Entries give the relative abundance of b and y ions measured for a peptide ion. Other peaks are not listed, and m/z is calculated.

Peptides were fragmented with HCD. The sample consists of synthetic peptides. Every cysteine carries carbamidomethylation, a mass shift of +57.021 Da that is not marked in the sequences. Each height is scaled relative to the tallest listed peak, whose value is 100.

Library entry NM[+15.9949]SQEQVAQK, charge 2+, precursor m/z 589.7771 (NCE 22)
147.113 / 17 = y1, 262.086 / 89 = b2, 275.171 / 25 = y2
346.208 / 60 = y3, 445.277 / 19 = y4, 532.756 / 17 = y9(2+)
702.378 / 27 = y6, 830.437 / 18 = y7, 833.346 / 16 = b7
917.469 / 100 = y8, 1032.442 / 22 = b9

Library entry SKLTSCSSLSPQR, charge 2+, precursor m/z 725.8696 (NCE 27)
175.119 / 9 = y1, 216.134 / 56 = b2, 329.218 / 29 = b3
400.230 / 39 = y3, 430.266 / 22 = b4, 487.262 / 32 = y4
511.240 / 2 = y9(2+), 517.298 / 10 = b5, 600.346 / 7 = y5
618.306 / 8 = y11(2+), 677.329 / 9 = b6, 682.354 / 14 = y12(2+)
687.378 / 15 = y6, 764.361 / 8 = b7, 774.410 / 27 = y7
934.441 / 33 = y8, 964.477 / 16 = b9, 1021.473 / 66 = y9
1051.509 / 23 = b10, 1122.521 / 100 = y10, 1235.605 / 80 = y11
1276.620 / 3 = b12

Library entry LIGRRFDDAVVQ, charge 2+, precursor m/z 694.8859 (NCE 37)
147.076 / 33 = y1, 227.175 / 3 = b2, 246.145 / 18 = y2
429.751 / 44 = b7(2+), 487.264 / 100 = b8(2+), 522.783 / 30 = b9(2+)
572.317 / 29 = b10(2+), 621.851 / 10 = b11(2+), 858.494 / 2 = b7
973.521 / 21 = b8, 1143.627 / 4 = b10

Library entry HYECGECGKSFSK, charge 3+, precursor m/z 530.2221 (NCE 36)
147.113 / 49 = y1, 234.145 / 49 = y2, 301.130 / 100 = b2
430.172 / 33 = b3, 468.245 / 53 = y4, 580.247 / 42 = y10(2+)
647.224 / 37 = b5, 653.362 / 38 = y6, 776.267 / 46 = b6
813.392 / 45 = y7, 993.319 / 24 = b8, 999.456 / 24 = y9

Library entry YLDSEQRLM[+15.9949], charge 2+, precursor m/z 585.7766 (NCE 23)
166.053 / 11 = y1, 277.155 / 50 = b2, 279.137 / 7 = y2
346.673 / 1 = y5(2+), 390.189 / 1 = y6(2+), 392.182 / 19 = b3
435.238 / 10 = y3, 446.712 / 1 = b7(2+), 447.703 / 5 = y7(2+)
479.214 / 4 = b4, 503.254 / 2 = b8(2+), 504.245 / 9 = y8(2+)
563.297 / 20 = y4, 608.256 / 4 = b5, 692.340 / 11 = y5
736.315 / 2 = b6, 779.372 / 23 = y6, 892.416 / 5 = b7
894.399 / 100 = y7, 1005.500 / 8 = b8, 1007.483 / 7 = y8

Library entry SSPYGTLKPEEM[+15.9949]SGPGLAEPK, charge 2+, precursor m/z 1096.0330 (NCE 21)
244.166 / 80 = y2, 373.208 / 12 = y3, 444.245 / 16 = y4
593.257 / 10 = b6, 706.341 / 45 = b7, 711.404 / 11 = y7
743.366 / 7 = y14(2+), 768.425 / 7 = y8, 834.436 / 49 = b8
850.432 / 7 = y16(2+), 855.457 / 7 = y9, 878.943 / 12 = y17(2+)
974.454 / 34 = b19(2+), 1002.492 / 12 = y10, 1009.001 / 68 = y19(2+)
1052.517 / 9 = y20(2+), 1060.531 / 9 = b10, 1131.535 / 7 = y11
1189.573 / 11 = b11, 1357.630 / 100 = y13, 1485.725 / 23 = y14
1598.809 / 8 = y15, 1818.858 / 8 = b18, 1947.900 / 34 = b19